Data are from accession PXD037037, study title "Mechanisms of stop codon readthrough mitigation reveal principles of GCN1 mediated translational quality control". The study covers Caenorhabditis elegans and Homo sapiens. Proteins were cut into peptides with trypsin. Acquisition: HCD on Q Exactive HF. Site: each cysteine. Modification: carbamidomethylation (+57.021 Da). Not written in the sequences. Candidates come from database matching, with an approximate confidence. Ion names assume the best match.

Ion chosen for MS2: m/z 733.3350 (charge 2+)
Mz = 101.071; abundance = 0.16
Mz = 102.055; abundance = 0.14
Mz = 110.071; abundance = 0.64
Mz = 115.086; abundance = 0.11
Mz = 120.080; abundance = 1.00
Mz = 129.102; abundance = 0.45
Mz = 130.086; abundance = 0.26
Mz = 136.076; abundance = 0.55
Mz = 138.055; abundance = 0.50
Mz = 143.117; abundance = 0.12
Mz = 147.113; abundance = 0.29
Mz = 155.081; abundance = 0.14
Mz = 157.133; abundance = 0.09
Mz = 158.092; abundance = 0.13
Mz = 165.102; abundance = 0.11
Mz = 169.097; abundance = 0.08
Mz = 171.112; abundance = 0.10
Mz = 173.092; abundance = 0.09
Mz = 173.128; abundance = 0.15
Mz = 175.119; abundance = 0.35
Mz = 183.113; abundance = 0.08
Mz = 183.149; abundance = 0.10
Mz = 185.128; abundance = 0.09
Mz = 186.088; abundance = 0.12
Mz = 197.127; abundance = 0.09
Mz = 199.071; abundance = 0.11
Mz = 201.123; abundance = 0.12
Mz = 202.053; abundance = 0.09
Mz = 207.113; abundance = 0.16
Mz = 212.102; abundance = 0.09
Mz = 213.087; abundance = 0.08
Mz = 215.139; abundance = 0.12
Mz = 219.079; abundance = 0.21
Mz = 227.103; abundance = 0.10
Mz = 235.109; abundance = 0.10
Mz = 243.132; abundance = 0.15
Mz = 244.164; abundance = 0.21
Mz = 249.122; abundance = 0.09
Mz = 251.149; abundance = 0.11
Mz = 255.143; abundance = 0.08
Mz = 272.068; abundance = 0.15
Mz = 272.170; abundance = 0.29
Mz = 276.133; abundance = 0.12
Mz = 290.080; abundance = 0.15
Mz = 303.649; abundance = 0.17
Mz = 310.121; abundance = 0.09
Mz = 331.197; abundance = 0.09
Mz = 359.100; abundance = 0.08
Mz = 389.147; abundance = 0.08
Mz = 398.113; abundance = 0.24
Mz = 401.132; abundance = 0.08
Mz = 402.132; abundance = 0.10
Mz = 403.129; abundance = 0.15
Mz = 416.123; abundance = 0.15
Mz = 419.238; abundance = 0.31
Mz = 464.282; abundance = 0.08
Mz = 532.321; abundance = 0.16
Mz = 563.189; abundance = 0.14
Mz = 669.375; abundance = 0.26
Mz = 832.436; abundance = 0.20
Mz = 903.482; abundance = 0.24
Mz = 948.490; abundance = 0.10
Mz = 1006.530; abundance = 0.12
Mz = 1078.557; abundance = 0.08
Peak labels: {"110.07": "imm. H", "120.08": "imm. F", "136.08": "imm. Y", "158.09": "y1-NH3", "175.12": "y1", "199.07": "int(Q[-17.0265]S)", "207.11": "int(AY-CO)", "235.11": "int(AY)", "251.15": "int(HL)", "255.14": "y2-NH3", "272.07": "b2", "272.17": "y2", "276.13": "int(GFA)", "359.10": "b3", "398.11": "b4-H2O", "416.12": "b4", "419.24": "y3", "532.32": "y4", "563.19": "b5", "669.38": "y5", "832.44": "y6", "903.48": "y7"}
Peptide candidates:
#1 CQ[-17.0265]SGFAYHLFPR - 75%